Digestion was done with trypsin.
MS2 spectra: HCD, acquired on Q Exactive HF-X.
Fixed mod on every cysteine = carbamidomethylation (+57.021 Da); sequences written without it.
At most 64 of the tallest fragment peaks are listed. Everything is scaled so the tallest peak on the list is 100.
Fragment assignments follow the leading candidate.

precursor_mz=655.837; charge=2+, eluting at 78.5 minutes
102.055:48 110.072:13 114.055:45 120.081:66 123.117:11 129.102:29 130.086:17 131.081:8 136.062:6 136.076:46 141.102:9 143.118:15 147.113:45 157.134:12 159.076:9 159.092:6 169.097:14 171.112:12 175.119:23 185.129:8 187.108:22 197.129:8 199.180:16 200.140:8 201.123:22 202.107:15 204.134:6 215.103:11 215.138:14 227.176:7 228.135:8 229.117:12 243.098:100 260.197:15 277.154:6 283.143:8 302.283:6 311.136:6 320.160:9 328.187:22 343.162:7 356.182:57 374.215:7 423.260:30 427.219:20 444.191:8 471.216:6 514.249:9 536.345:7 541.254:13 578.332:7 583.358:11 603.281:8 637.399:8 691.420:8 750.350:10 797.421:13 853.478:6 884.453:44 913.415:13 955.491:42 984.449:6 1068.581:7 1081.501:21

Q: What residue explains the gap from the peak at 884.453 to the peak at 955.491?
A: The residue matching the gap of 71.038 is alanine (A), residue mass 71.037.

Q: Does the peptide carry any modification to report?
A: Yes. What should be reported: acetylation on the N-terminus.

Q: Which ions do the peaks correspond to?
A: 147.113 [y1 +K], 260.197 [y2 +I], 423.260 [y3 +Y], 536.345 [y4 +I], 797.421 [y6 +CT], 884.453 [y7 +S], 955.491 [y8 +A], 1068.581 [y9 +L], 114.055 [b1 +(ac)-A], 243.098 [b2 +E], 356.182 [b3 +L], 427.219 [b4 +A], 514.249 [b5 +S], 129.102 [y1-H2O], 130.086 [y1-NH3], 215.103 [a2], 328.187 [a3], 131.081 [internal-AS-CO], 157.134 [internal-LA-CO], 159.076 [internal-AS], 185.129 [internal-LA], 197.129 [internal-TI-H2O], 215.138 [internal-TI], 277.154 [internal-IY], 102.055 [E immonium], 136.076 [Y immonium]

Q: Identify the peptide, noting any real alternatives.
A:
1) (ac)-AELASCTIYIK (confidence 99%)

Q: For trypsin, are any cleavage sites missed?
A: It has none.

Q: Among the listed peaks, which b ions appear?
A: b1, b2, b3, b4 and b5.

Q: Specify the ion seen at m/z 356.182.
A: m/z 356.182 represents b3, namely the first 3 residues (AEL), charge 1+.